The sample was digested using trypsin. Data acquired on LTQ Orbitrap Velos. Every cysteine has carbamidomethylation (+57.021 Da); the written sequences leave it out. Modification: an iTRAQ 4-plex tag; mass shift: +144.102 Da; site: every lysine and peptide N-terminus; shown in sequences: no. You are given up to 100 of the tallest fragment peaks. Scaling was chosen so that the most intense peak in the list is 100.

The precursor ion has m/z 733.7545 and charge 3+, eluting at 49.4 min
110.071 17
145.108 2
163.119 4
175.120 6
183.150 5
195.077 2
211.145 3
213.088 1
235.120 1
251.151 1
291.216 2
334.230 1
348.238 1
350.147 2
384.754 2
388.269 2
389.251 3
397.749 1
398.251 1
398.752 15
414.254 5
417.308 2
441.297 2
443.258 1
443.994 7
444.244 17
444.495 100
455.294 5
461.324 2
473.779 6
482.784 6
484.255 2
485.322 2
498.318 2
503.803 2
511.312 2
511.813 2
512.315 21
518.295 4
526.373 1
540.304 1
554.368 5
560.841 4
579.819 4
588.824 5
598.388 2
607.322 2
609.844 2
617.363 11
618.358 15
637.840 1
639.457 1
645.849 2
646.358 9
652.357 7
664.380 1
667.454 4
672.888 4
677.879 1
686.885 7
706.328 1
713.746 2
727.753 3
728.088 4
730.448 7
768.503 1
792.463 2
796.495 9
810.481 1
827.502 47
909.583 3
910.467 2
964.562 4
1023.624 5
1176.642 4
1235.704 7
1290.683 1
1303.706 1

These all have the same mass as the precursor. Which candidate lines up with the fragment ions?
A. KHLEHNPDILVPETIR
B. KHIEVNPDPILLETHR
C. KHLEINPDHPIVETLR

Result: C, KHLEINPDHPIVETLR.

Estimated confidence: 99%
Marked peaks:
y7: 827.502
b6++: 512.315
imm(H): 110.071
b8++: 618.358
b4++: 398.752
y5: 617.363
b4: 796.495
y6: 730.448
b8: 1235.704
b9++: 686.885
y8++: 482.784
y8-H2O++: 473.779
y1: 175.120
b5++: 455.294
PI-CO internal: 183.150
b6: 1023.624
b2: 554.368
y7++: 414.254
y10++: 588.824
p-NH3+++: 728.088
y10: 1176.642
y8: 964.562
b3: 667.454
b7++: 560.841
y4: 518.295
y10-H2O++: 579.819
y3: 389.251
PI internal: 211.145
p-H2O+++: 727.753
b5: 909.583
PDH internal: 350.147
b1: 417.308
y11++: 645.849
b8-NH3++: 609.844
b6-NH3++: 503.803
HP internal: 235.120
HL internal: 251.151
PD internal: 213.088
y7-NH3: 810.481
y11: 1290.683
a4: 768.503
a2: 526.373
a3: 639.457
b3++: 334.230
y9++: 540.304
b9-H2O++: 677.879